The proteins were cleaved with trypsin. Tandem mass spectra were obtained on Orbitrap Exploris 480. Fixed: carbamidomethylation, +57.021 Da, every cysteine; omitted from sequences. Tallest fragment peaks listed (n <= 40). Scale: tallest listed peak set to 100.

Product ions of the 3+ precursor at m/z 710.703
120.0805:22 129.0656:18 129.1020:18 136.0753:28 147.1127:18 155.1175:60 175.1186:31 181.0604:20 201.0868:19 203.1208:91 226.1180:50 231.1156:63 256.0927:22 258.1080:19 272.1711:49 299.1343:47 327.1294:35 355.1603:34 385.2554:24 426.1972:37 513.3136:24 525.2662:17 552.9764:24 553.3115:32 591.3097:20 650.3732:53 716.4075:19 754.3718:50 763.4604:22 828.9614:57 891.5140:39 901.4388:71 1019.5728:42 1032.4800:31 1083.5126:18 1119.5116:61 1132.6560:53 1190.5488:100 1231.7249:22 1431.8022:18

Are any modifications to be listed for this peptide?
No, none to report.

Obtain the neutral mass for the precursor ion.
2129.087 Da, which is the difference m/z − 1.00728 multiplied by 3.

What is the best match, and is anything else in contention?
1. ESGAEPQEAVLQQLHQLPR (0.99)

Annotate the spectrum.
y1 = 175.1186, y2 = 272.1711, y3 = 385.2554, y4 = 513.3136, y5 = 650.3732, y6 = 763.4604, y7 = 891.5140, y8 = 1019.5728, y9 = 1132.6560, y10 = 1231.7249, y12 = 1431.8022, y12++ = 716.4075, y14++ = 828.9614, b3-H2O = 256.0927, b4-H2O = 327.1294, internal-GAE = 258.1080, internal-EPQ = 355.1603, internal-AEPQ = 426.1972, internal-PQEAV = 525.2662

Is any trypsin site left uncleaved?
Missed sites: 0.

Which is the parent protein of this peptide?
Leucine-rich repeat-containing protein 45 (LRRC45, Q96CN5, Homo sapiens), residues 14 to 32.